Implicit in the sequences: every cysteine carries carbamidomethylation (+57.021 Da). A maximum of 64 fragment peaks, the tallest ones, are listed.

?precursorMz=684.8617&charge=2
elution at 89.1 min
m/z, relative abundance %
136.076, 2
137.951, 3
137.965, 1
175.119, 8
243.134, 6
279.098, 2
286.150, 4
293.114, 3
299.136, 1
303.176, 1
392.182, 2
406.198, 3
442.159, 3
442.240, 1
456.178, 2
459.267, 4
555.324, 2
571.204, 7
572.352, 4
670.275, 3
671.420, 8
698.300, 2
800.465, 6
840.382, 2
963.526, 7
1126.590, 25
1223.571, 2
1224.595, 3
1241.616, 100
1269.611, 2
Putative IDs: {"(+28.03)-VDYYEVLGVQR": "strong, 90%"}
Formula: C63H97N15O19
Theoretical neutral mass: 1367.7085 Da
Precursor mass error: +0.2 ppm
Intensity explained: 94%
Bond coverage: 9 of 10
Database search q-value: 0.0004
Observed mass: 1367.709 Da
Residues whose order the peaks leave open: G8-V9
Labelled peaks:
* 175.12 = y1
* 303.18 = y2
* 459.27 = y4
* 572.35 = y5
* 671.42 = y6
* 800.47 = y7
* 963.53 = y8
* 1126.59 = y9
* 1241.62 = y10
* 243.13 = b2
* 406.20 = b3
* 698.30 = b5
* 286.15 = y2-NH3
* 442.24 = y4-NH3
* 555.32 = y5-NH3
* 1224.60 = y10-NH3
* 279.10 = int DY
* 293.11 = int YE
* 392.18 = int YEV
* 442.16 = int DYY
* 456.18 = int YYE
* 571.20 = int DYYE
* 136.08 = immonium Y

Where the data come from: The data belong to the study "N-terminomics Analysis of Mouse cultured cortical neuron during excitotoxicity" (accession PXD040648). Origin (species): Mus musculus. Conditions of this sample: strain: C57BL/6; material: primary cortical neurons (embryonic, 7 days in vitro); medium: neurobasal medium with B27; extract: N-terminal peptide enrichment (TAILS); fraction: fraction 2. The protein sample was treated with trypsin for digestion. Peptides were fragmented with HCD and the spectra were recorded on LTQ Orbitrap.